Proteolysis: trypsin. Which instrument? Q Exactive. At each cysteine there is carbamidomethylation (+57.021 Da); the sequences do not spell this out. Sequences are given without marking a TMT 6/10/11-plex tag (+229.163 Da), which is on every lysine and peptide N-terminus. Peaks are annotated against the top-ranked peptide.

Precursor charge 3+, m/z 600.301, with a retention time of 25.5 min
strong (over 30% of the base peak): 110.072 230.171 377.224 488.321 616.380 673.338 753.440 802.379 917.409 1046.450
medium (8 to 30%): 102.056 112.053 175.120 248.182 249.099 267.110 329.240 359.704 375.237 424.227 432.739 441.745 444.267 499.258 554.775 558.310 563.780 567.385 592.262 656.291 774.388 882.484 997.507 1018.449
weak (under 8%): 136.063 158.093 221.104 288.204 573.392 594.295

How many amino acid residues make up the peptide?
Length: 13 residues.

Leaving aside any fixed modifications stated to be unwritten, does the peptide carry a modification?
Yes. Modification(s): deamidation on N6.

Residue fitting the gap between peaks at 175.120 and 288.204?
Taking the difference yields 113.084, in agreement with leucine or isoleucine (L/I), residue mass 113.084.

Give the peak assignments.
102.056 (imm. E), 110.072 (imm. H), 158.093 (y(1)-NH3), 175.120 (y(1)), 230.171 (whole tag), 249.099 (EH-H2O internal), 267.110 (EH internal), 288.204 (y(2)), 329.240 (b(1)), 375.237 (y(3)), 377.224 (y(6)^2+), 432.739 (y(7)-H2O^2+), 441.745 (y(7)^2+), 444.267 (b(2)), 488.321 (y(4)), 499.258 (y(8)^2+), 554.775 (y(9)-H2O^2+), 558.310 (b(3)), 563.780 (y(9)^2+), 592.262 (b(8)^2+), 594.295 (parent-H2O^3+), 616.380 (y(5)), 656.291 (b(9)^2+), 673.338 (b(4)), 753.440 (y(6)), 774.388 (a(5)), 802.379 (b(5)), 882.484 (y(7)), 917.409 (b(6)), 997.507 (y(8)), 1046.450 (b(7))

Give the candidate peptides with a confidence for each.
* VDNDEN(+0.98)EHQLSLR | 99%

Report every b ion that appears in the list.
b1, b2, b3, b4, b5, b6, b7, b8 and b9.

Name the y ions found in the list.
y1, y2, y3, y4, y5, y6, y7, y8 and y9.